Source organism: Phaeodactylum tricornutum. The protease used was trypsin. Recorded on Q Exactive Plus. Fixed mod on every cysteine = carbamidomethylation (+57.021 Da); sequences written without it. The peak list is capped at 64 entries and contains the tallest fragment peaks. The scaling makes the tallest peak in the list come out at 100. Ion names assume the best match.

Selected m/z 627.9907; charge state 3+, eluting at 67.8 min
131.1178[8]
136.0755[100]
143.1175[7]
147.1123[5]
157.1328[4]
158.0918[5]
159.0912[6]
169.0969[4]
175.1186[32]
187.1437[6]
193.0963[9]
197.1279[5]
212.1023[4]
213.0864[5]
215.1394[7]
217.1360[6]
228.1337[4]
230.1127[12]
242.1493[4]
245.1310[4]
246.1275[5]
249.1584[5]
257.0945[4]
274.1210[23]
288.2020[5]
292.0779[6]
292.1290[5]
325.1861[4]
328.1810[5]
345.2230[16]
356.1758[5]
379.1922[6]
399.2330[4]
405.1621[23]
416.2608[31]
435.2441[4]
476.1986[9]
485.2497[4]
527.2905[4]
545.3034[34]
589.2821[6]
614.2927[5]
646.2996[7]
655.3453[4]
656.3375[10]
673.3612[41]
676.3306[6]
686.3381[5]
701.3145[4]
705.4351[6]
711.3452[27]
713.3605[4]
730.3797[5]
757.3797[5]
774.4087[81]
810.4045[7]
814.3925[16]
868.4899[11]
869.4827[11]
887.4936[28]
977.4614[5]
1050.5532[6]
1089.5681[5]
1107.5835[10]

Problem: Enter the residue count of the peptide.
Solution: The peptide is 17 residues long.

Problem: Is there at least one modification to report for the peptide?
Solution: Yes, it has oxidation on M3.

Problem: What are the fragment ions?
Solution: 136.0755 immonium Y, 158.0918 y(1)-NH3, 175.1186 y(1), 187.1437 int(LT-CO), 197.1279 int(LT-H2O), 212.1023 int(TQ-H2O), 215.1394 int(LT), 228.1337 int(VAG), 230.1127 int(TQ), 242.1493 int(AVA), 246.1275 a(2), 274.1210 b(2), 288.2020 y(2), 292.1290 int(AGY), 328.1810 y(6)-H2O²⁺, 345.2230 y(3), 379.1922 y(7)-NH3²⁺, 399.2330 y(4)-NH3, 416.2608 y(4), 435.2441 y(8)-H2O²⁺, 527.2905 y(5)-H2O, 545.3034 y(5), 655.3453 y(6)-H2O, 656.3375 y(6)-NH3, 673.3612 y(6), 686.3381 b(6)-H2O, 774.4087 y(7), 814.3925 b(8)-H2O, 869.4827 y(8)-H2O, 887.4936 y(8), 977.4614 b(9)-H2O, 1050.5532 y(9), 1089.5681 y(10)-H2O, 1107.5835 y(10)

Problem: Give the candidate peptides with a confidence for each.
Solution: ICM[+15.9949]LAVAGYLTQEAGIR, probability 99%